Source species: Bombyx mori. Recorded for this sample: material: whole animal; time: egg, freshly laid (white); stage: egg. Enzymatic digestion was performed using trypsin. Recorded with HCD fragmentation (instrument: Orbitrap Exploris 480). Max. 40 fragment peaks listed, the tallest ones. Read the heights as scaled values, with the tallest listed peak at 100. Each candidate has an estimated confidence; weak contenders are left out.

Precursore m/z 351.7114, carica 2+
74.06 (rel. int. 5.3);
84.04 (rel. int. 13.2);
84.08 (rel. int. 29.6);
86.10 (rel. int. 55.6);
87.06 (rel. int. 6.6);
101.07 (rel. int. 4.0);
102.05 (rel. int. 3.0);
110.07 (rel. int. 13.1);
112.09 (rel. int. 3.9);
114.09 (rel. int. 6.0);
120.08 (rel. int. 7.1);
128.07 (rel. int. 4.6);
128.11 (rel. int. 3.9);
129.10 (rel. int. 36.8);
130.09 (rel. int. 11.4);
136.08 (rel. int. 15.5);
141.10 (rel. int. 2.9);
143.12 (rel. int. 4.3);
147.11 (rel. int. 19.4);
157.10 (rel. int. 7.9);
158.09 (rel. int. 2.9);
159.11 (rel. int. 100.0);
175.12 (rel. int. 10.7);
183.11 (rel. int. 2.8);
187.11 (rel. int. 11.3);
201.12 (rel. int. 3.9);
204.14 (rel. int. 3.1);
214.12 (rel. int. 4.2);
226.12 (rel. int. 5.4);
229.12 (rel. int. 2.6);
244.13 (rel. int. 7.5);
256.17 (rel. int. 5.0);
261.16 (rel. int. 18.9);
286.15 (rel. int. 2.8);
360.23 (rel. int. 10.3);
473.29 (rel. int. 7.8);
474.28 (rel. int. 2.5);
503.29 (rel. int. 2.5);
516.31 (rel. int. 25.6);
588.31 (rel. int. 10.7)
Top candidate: SVGVVNK
Assignment confidence: high, 98%
Alternatives: none
Modifications: none; Formula: C30H55N9O10; Matched intensity: 61%; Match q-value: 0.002; Observed mass: 701.408 Da; Termini: one end was not made by the enzyme
Ions assigned: {"84.08": "Imm-K-NH3", "87.06": "Imm-N", "129.10": "y1-H2O", "130.09": "y1-NH3", "147.11": "y1", "157.10": "VG internal", "159.11": "a2", "187.11": "b2", "214.12": "VN internal", "226.12": "b3-H2O", "244.13": "b3", "256.17": "VGV internal", "261.16": "y2", "360.23": "y3", "516.31": "y5"}